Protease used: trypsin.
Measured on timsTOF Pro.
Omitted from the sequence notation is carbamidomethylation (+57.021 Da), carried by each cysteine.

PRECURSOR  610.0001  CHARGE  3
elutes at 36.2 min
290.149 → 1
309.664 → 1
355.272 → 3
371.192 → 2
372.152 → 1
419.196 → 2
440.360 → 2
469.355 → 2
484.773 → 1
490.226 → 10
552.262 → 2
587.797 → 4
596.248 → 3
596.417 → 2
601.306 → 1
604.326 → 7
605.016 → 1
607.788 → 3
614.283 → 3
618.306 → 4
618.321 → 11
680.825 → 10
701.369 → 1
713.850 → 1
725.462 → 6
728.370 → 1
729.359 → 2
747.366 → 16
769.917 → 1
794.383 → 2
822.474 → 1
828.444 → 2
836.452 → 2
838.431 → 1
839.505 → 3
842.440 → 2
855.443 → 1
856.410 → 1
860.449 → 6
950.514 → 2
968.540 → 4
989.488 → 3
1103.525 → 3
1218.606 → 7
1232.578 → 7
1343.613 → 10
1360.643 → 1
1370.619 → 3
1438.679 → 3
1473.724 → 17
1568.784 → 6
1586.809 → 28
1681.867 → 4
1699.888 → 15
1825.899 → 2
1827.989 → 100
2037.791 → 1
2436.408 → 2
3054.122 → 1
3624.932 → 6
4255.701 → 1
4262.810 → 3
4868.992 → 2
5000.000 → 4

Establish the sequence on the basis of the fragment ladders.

The precursor m/z of 610.0001 at charge 3+ translates to a neutral mass of 1826.978 Da.

The y series is read from the C-terminus and starts from water plus a proton (19.018):
y2 290.149: +271.131 = a gap that may be D + R (this step gives no order)
y3 419.196: +129.047 = E
y4 490.226: +71.030 = A
y5 618.321: +128.095 = K
y6 747.366: +129.045 = E
y7 860.449: +113.083 = L/I
y8 989.488: +129.039 = E
y9 1103.525: +114.037 = N
y10 1232.578: +129.053 = E
y11 1360.643: +128.065 = Q
y12 1473.724: +113.081 = L/I
y13 1586.809: +113.085 = L/I
y14 1699.888: +113.079 = L/I
From the last y ion to the intact peptide (MH+): 128.10 = K

b series read N-terminus first; origin at a proton (1.007):
b? 355.272: +354.265 = an unresolved gap
b? 596.417: +241.145 = a gap that may be L/I + Q (this step gives no order)
b? 725.462: +129.045 = E
b? 839.505: +114.043 = N
b? 968.540: +129.035 = E

Together the steps give KLLLQENELEKAE<271.131>, with each open stretch written as its mass. Each L may be isoleucine.

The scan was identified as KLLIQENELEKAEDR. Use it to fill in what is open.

271.131: DR, 271.128 by calculation
The peptide's calculated mass is 1826.974 Da.

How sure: 99%
Assigned peaks: precursor at 1827.989, y13 at 1586.809, y12 at 1473.724, y6 at 747.366, y14 at 1699.888, y5 at 618.321, y11++ at 680.825, y4 at 490.226, y11-NH3 at 1343.613, y10 at 1232.578, precursor-NH3+++ at 604.326, y7 at 860.449, b6 at 725.462, y13-H2O at 1568.784, b8 at 968.540, y14-H2O at 1681.867, b7 at 839.505, y10-H2O++ at 607.788, y8 at 989.488, y9 at 1103.525, b3 at 355.272, b5 at 596.417, y6-H2O at 729.359, b8-H2O at 950.514, internal IQE at 371.192, y3 at 419.196, y9++ at 552.262, y7-H2O at 842.440, y2 at 290.149, b7-NH3 at 822.474, y5++ at 309.664, internal QEN at 372.152, b13++ at 769.917, y11 at 1360.643, b8++ at 484.773, y12-H2O++ at 728.370